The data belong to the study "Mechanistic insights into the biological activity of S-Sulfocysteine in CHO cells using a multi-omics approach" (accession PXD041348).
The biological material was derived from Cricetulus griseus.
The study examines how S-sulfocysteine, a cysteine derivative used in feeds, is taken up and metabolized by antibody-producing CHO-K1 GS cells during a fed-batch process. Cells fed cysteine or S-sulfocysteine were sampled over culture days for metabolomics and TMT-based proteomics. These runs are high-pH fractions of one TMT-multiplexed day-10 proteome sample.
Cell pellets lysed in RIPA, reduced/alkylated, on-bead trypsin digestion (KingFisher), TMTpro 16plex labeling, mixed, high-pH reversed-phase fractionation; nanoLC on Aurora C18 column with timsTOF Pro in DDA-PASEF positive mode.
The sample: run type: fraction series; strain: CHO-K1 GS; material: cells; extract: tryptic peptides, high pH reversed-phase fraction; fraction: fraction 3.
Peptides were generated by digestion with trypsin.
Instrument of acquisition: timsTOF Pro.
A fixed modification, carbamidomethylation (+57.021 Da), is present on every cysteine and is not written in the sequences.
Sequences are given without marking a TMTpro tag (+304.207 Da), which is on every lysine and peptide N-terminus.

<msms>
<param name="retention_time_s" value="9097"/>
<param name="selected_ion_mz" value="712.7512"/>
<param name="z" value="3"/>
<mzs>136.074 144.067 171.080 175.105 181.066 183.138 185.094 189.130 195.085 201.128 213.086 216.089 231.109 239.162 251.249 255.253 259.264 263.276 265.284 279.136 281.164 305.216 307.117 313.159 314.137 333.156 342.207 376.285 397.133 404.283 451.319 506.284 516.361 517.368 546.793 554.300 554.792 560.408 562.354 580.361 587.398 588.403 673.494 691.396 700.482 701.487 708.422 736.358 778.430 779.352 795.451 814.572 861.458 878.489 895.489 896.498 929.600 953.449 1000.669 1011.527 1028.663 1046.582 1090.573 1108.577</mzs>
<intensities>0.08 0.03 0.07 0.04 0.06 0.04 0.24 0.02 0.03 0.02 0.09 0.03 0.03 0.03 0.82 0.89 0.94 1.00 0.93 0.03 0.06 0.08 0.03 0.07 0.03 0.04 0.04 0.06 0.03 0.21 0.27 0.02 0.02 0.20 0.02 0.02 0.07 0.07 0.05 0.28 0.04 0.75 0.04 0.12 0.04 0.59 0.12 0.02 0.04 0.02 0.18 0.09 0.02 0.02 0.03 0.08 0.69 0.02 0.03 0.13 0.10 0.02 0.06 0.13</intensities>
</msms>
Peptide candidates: {"VLALLDVPDTSQEK": "99%"}
Modified residues: only the fixed ones; Chemical formula: C83[13C]14H164N18[15N]4O30; Monoisotopic mass: 2135.2335 Da; Precursor error: -0.8 ppm; Share of listed intensity explained: 44%; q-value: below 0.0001; Order taken from the database: none
Identified fragments: 588.40 [b3], 929.60 [b6], 701.49 [b4], 580.36 [y2], 451.32 [y1], 404.28 [b1], 517.37 [b2], 795.45 [y4], 1011.53 [y6], 1108.58 [y7], 691.40 [y3-NH3], 708.42 [y3], 1028.66 [b7], 814.57 [b5], 213.09 [internal PD], 896.50 [y5], 305.22 [cleaved tag], 554.79 [y7++], 560.41 [a3], 376.29 [a1], 1090.57 [y7-H2O], 562.35 [y2-H2O], 673.49 [a4], 778.43 [y4-NH3], 314.14 [internal PDT], 1000.67 [a7], 878.49 [y5-H2O]